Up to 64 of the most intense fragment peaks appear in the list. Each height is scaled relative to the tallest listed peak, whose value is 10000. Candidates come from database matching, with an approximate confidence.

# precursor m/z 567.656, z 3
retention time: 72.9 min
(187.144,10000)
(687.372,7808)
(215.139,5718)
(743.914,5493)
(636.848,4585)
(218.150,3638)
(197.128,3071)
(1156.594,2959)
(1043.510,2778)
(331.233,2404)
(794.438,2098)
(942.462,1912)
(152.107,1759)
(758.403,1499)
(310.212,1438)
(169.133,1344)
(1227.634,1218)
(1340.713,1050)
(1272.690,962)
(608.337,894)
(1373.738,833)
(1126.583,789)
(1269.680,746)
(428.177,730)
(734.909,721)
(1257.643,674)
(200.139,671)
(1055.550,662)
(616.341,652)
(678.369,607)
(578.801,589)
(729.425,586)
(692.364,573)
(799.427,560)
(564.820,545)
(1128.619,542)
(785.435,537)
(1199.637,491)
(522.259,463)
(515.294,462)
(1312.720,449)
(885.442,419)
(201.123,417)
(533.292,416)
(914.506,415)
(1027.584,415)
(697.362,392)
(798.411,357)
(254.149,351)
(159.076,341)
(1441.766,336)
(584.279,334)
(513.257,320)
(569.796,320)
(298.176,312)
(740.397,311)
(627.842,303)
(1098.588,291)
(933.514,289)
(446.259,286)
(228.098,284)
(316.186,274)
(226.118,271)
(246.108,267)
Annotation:
* 218.150 = y2
* 331.233 = y3
* 446.259 = y4
* 533.292 = y5
* 758.403 = y7
* 914.506 = y8
* 1027.584 = y9
* 564.820 = y10++
* 608.337 = y11++
* 1272.690 = y12
* 636.848 = y12++
* 1373.738 = y13
* 687.372 = y13++
* 743.914 = y14++
* 794.438 = y15++
* 215.139 = b2
* 200.139 = y2-H2O
* 201.123 = y2-NH3
* 740.397 = y7-H2O
* 627.842 = y12-H2O++
* 678.369 = y13-H2O++
* 734.909 = y14-H2O++
* 785.435 = y15-H2O++
* 197.128 = b2-H2O
* 310.212 = b3-H2O
* 187.144 = a2
* 159.076 = internal TG
* 226.118 = internal PQ
* 228.098 = internal TGS-H2O
* 246.108 = internal TGS
* 298.176 = internal TLT-H2O
* 316.186 = internal TLT
* 428.177 = internal PQSD
Plausible peptides:
* LTLTGSTLRPQSDLAK	0.99
Modified residues: none; Calculated mass: 1699.9468 Da; Share of listed intensity explained: 70%; Backbone bonds with an ion: 13 of 15; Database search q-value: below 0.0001; Species: Ruegeria pomeroyi

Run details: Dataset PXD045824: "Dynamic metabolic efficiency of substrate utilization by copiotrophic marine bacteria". The study covers Alteromonas macleodii and Ruegeria pomeroyi DSS-3. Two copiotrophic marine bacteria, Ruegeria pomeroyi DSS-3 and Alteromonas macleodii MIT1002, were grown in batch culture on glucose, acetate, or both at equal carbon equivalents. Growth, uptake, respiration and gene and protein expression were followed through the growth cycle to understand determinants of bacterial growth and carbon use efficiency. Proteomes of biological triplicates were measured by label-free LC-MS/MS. Recorded for this sample: strain: DSS-3; material: cells; medium: acetate. Proteolysis was carried out with trypsin. The instrument was Orbitrap Fusion.